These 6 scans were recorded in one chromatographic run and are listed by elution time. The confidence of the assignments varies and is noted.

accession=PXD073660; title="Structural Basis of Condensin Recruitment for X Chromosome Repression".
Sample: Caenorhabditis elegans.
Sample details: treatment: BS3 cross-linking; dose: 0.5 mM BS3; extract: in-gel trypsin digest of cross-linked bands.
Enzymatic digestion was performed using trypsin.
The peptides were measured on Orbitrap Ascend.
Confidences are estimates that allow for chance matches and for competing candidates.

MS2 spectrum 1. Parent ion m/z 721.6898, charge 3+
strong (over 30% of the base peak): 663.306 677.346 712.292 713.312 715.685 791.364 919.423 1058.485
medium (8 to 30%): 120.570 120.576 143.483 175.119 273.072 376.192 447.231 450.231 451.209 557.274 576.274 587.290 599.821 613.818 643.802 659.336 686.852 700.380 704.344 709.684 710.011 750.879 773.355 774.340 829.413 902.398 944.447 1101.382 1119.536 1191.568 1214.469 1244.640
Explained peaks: -
First choice: no confident match

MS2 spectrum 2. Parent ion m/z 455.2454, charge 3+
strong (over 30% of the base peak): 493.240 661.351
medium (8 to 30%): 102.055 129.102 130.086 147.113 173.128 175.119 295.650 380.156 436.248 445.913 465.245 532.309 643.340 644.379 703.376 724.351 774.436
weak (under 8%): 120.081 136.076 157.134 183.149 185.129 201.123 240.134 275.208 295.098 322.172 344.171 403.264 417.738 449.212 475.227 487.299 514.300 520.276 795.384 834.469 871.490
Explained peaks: y(1) 147.113; y(8) 834.469; y(8)^2 417.738; y(1)-H2O 129.102; y(1)-NH3 130.086; a(1) 102.055
First choice: EDVAIGSSITKNK selected as M+2
Confidence: doubtful

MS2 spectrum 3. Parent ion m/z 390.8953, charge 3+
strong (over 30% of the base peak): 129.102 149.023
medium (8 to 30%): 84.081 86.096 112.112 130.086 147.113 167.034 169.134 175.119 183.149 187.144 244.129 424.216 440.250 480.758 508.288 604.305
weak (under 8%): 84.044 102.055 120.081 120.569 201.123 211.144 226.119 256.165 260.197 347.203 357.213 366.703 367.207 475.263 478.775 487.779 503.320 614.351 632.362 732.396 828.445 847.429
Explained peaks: y(1) 147.113; y(2) 260.197; y(4) 503.320; y(5) 632.362; y(7) 828.445; y(8)^2 478.775; b(4) 440.250; y(1)-H2O 129.102; y(1)-NH3 130.086; y(5)-H2O 614.351; y(6)-H2O^2 357.213; a(2) 187.144; immonium E-H2O 84.044; immonium K-NH3 84.081; immonium L/I 86.096; immonium E 102.055
First choice: TLKD[Dehydrated]VEDKIK
Confidence: tentative
Competing matches: TLKDVE[Dehydrated]DKIK (doubtful); T[Dehydrated]LKDVEDKIK (doubtful)
Too few site-determining ions to place the modification firmly.
Taxon: Caenorhabditis elegans

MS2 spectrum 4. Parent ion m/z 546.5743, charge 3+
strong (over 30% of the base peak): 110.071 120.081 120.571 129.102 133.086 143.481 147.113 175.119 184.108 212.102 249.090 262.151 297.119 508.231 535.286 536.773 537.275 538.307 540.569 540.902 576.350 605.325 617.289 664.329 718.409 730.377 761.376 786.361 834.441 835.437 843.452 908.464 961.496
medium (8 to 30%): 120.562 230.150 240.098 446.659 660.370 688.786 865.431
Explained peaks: y(1) 175.119; y(2) 262.151; y(5) 605.325; y(6) 718.409; y(13)^3 508.231; b(12)^2 688.786; precursor-H2O^3 540.569; precursor-NH3^3 540.902; immonium H 110.071
First choice: DSNGEEIHLTLESR plus a calcium ion in place of two protons (+37.947 Da), site not determined
Confidence: tentative

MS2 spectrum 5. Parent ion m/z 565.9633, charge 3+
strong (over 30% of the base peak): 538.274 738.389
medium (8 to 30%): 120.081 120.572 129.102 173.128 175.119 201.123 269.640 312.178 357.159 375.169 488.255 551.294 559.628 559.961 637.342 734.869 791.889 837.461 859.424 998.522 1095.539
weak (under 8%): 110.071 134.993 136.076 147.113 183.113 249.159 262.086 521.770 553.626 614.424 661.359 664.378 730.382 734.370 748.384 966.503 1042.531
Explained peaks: -
First choice: no peptide assigned

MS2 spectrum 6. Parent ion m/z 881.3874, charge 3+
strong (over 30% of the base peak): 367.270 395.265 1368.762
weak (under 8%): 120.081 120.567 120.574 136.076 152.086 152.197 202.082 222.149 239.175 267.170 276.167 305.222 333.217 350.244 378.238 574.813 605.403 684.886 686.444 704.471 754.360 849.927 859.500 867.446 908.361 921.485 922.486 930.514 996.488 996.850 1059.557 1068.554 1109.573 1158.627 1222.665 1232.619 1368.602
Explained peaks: -
First choice: not identified